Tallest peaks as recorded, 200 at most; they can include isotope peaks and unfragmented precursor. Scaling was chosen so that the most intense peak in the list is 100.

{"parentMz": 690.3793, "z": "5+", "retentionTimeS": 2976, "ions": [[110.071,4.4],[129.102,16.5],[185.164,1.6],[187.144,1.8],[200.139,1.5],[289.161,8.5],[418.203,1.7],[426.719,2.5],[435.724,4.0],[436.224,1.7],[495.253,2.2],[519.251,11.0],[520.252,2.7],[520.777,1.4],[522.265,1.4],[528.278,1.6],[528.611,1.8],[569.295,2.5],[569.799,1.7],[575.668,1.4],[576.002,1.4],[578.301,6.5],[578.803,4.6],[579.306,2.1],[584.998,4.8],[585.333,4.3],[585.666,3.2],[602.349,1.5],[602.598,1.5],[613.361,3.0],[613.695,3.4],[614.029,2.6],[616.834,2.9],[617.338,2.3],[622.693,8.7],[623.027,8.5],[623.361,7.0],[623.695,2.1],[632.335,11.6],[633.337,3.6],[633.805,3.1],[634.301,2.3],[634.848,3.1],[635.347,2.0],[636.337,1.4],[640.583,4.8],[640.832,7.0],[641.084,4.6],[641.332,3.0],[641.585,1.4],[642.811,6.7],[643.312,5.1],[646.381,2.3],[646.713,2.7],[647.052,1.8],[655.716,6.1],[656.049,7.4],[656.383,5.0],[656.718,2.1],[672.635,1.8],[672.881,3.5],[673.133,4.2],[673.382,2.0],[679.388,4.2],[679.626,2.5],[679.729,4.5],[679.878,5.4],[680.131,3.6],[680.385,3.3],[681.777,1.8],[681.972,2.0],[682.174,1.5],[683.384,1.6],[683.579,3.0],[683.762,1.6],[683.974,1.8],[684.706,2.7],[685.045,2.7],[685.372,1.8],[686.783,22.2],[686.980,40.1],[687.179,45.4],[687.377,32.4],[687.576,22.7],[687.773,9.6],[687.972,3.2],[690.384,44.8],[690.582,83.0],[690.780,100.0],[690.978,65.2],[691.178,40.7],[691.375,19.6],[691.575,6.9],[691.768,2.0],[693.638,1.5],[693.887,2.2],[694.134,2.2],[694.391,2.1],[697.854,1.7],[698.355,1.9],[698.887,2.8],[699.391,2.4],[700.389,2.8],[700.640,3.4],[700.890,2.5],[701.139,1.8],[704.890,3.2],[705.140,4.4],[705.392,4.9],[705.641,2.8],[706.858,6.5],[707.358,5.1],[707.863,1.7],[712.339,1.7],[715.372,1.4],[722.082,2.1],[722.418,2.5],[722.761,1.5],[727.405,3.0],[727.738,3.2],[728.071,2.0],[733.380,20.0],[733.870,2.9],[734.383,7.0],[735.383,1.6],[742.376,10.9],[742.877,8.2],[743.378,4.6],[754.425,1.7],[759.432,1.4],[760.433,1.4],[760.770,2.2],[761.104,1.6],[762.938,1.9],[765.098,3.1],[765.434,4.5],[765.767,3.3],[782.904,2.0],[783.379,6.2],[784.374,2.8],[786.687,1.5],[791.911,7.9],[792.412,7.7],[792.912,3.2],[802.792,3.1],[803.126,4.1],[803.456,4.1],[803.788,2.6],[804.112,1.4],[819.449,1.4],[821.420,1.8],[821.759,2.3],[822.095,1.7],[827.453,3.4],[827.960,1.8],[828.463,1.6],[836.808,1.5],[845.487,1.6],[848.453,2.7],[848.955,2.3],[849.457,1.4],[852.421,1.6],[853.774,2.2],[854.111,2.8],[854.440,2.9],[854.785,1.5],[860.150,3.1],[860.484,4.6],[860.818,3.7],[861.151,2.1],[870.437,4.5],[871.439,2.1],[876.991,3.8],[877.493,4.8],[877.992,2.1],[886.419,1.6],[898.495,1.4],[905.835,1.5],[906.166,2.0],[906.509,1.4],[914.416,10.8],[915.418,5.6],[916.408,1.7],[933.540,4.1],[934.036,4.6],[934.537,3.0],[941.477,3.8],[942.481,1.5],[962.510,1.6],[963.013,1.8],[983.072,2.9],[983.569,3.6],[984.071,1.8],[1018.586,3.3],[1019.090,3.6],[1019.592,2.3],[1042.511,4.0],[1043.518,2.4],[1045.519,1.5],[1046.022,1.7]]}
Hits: {"ATGRYYAMKILKKEVIVAKDEVAHTLTENR": "near certain, 99%"}
Theoretical neutral mass: 3446.8708 Da | Organism: Homo sapiens | Order not shown by the fragments: A1-Y6, N29-R30
Marked peaks:
- prec^5 iso2, 690.78
- prec^5 iso1, 690.58
- prec^5 iso3, 690.98
- prec-NH3^5 iso1, 687.18
- prec^5, 690.38
- prec-NH3^5, 686.98
- prec-NH3^5 iso2, 687.38
- prec-NH3^5 iso3, 687.58
- prec-H2O^5, 686.78
- y6, 733.38
- y5, 632.34
- y4, 519.25
- y13++, 742.38
- b8, 914.42
- b16+++, 622.69
- y2, 289.16
- b16+++ iso1, 623.03
- y13++ iso1, 742.88
- y14++, 791.91
- y14++ iso1, 792.41
- b17+++ iso1, 656.05
- y6 iso1, 734.38
- b16+++ iso2, 623.36
- y11++, 642.81
- b10++, 578.30
- y12++, 706.86
- b7, 783.38
- b17+++, 655.72
- b8 iso1, 915.42
- y12++ iso1, 707.36
- y11++ iso1, 643.31
- b17+++ iso2, 656.38
- b15++ iso1, 877.49
- b15+++, 585.00
- b16++ iso1, 934.04
- b10++ iso1, 578.80
- b23+++ iso1, 860.48
- y13++ iso2, 743.38
- y20+++ iso1, 765.43
- y7, 870.44
- Imm-H, 110.07
- b15+++ iso1, 585.33
- b18+++, 679.39
- y21+++ iso1, 803.13
- b16++, 933.54
- y21+++ iso2, 803.46
- b9, 1042.51
- y7++, 435.72
- b15++, 876.99
- y8, 941.48
- b23+++ iso2, 860.82
- b18++ iso1, 1019.09
- b17++ iso1, 983.57
- y5 iso1, 633.34
- b14++, 827.45
- b18++, 1018.59
- y20+++ iso2, 765.77
- b15+++ iso2, 585.67
- y14++ iso2, 792.91
- y19+++ iso1, 727.74
- y21+++, 802.79
- y20+++, 765.10
- b23+++, 860.15
- b11++, 634.85
- y11-H2O++, 633.81
- y19+++, 727.41
- b16++ iso2, 934.54
- b17++, 983.07
- y13-NH3++, 733.87
- b12++, 698.89
- y15++, 848.45
- y4 iso1, 520.25
- y18+++ iso1, 685.05
- y18+++, 684.71
- y21+++ iso3, 803.79
- b10-H2O++, 569.30
- y7-H2O++, 426.72
- b9 iso1, 1043.52
- b12++ iso1, 699.39
- b18++ iso2, 1019.59
- y15++ iso1, 848.96
- y13+++, 495.25
- b20+++ iso1, 760.77
- y7 iso1, 871.44
- b15++ iso2, 877.99
- b10++ iso2, 579.31
- b17+++ iso3, 656.72
- b16+++ iso3, 623.70
- b23+++ iso3, 861.15
- b11++ iso1, 635.35
- b24+++ iso1, 906.17
- y14-H2O++, 782.90
- y19+++ iso2, 728.07
- b13++, 762.94
- y12-H2O++ iso1, 698.36
- b14++ iso1, 827.96
- b17++ iso2, 984.07
- y14+++ iso1, 528.61
- y17++ iso1, 963.01
- y12-H2O++, 697.85
- b6, 712.34
- b13-NH3++, 754.43
- b10-H2O++ iso1, 569.80
- y7++ iso1, 436.22
- y3, 418.20
- y12++ iso2, 707.86
- y17++, 962.51
- a8, 886.42
- y14+++, 528.28
- b20+++ iso2, 761.10
- b14++ iso2, 828.46
- y6 iso2, 735.38
- y22+++, 845.49
- internal AK, 200.14
- b24+++, 905.84
- y8 iso1, 942.48
- y9++, 520.78
- y15++ iso2, 849.46
- y6-H2O, 715.37
- b20+++, 760.43

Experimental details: The biological source of the sample is Homo sapiens. Protein digestion was performed with trypsin. Fragmentation method: HCD.